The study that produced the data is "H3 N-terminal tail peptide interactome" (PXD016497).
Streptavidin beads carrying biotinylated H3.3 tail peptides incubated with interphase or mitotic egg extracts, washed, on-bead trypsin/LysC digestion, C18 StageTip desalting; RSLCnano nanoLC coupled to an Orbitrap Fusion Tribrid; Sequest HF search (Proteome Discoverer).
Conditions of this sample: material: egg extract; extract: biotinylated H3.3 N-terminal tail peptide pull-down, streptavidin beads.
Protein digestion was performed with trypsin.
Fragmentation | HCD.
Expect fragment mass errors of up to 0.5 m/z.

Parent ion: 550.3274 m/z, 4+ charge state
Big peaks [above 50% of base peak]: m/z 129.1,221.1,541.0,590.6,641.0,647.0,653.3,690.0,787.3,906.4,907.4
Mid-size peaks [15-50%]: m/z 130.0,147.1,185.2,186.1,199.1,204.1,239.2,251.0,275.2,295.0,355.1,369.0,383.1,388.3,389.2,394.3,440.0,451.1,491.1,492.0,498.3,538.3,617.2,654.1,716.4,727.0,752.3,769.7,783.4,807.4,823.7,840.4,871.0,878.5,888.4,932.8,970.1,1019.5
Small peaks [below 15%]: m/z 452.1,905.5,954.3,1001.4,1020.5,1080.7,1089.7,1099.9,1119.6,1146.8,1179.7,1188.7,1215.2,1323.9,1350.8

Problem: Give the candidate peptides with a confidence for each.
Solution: MFLRGDSVIVVLRNPLLAGK (prob. 0.99)

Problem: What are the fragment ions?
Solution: {"y19^3+": 690.0, "y11^2+": 590.6, "y1-H2O": 129.1, "y10^2+": 541.0, "y12^2+": 647.0, "b8": 906.4, "y18^3+": 641.0, "y2": 204.1, "b7": 807.4, "y1": 147.1, "y3": 275.2, "a8": 878.5, "b8-H2O": 888.4, "b9": 1019.5, "y11^3+": 394.3, "y4": 388.3, "b9 isotope": 1020.5, "y10": 1080.7, "b9-H2O": 1001.4, "y11": 1179.7}